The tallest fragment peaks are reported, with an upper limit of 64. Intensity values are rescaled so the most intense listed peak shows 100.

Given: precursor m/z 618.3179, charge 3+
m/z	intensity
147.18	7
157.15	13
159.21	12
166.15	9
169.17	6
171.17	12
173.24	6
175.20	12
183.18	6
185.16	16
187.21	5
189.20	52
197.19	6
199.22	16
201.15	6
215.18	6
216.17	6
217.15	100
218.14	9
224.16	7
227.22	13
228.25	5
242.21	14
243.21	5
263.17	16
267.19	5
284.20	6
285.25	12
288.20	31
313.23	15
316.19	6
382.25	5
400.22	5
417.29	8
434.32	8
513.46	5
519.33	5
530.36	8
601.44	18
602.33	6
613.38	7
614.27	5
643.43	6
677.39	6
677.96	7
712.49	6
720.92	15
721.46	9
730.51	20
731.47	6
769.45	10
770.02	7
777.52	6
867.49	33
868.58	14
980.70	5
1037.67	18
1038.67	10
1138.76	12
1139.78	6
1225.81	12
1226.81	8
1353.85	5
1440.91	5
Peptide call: SEVPSGASTGIHEALELR 0.99
PTMs: none | Elemental formula: C78H129N23O29 | Calculated mass: 1851.9327 Da | Error: -0.4 ppm | Intensity explained: 64% | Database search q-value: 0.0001 | Protein match: Enolase (LOC552678, A0A7M7SRI2) | Residues: 34-51 | Taxon: Apis mellifera
Assignments:
y1-H2O	157.15
y1	175.20
a2	189.20
b2-H2O	199.22
b2	217.15
y2 or a3	288.20
b3	316.19
y3	417.29
y7^2+	434.32
y9^2+	519.33
y4	530.36
y5	601.44
y5 iso1	602.33
y11^2+	613.38
y13^2+	677.39
y14^2+	720.92
y6	730.51
y6 iso1	731.47
y15^2+	769.45
y7	867.49
y7 iso1	868.58
y8	980.70
y9	1037.67
y9 iso1	1038.67
y10	1138.76
y10 iso1	1139.78
y11	1225.81
y11 iso1	1226.81
y13	1353.85
y14	1440.91

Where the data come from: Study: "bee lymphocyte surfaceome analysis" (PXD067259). The sample was sourced from Apis mellifera. Sample details: material: hemocytes; extract: cell-surface tryptic shaving peptides. Protease: trypsin. The instrument in this experiment was Orbitrap Exploris 240; ions were fragmented by HCD. Fragments were measured at unit resolution, so match them within 0.5 m/z.